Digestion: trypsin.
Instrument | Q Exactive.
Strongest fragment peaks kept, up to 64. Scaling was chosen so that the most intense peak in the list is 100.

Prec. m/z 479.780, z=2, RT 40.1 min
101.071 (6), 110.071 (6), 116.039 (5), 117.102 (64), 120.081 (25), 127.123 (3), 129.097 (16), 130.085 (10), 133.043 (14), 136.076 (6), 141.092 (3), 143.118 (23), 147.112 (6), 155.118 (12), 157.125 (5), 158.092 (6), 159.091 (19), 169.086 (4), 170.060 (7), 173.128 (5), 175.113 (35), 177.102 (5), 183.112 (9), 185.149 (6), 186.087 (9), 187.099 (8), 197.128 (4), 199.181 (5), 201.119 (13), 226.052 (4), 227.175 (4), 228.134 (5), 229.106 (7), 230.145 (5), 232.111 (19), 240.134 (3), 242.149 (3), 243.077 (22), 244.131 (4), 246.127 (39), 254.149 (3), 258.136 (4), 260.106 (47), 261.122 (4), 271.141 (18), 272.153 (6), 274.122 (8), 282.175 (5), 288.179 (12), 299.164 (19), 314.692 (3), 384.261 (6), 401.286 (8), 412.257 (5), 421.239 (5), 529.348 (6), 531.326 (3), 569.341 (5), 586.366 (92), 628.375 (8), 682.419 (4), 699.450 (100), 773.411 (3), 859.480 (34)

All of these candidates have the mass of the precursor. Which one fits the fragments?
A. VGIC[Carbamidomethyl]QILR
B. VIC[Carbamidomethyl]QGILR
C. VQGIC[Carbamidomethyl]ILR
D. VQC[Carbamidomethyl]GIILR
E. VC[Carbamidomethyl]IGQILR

Candidate E. The counts of b and y ions that match are 3 for A, 3 for B, 3 for C, 3 for D and 6 for E.

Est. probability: 0.99
Ions assigned: 101.071 [imm(Q)] | 133.043 [imm(C(cam))] | 158.092 [y1-17] | 232.111 [a2] | 260.106 [b2] | 384.261 [y3-17] | 401.286 [y3] | 412.257 [internal-IGQI] | 529.348 [y4] | 569.341 [y5-17] | 586.366 [y5] | 682.419 [y6-17] | 699.450 [y6] | 859.480 [y7]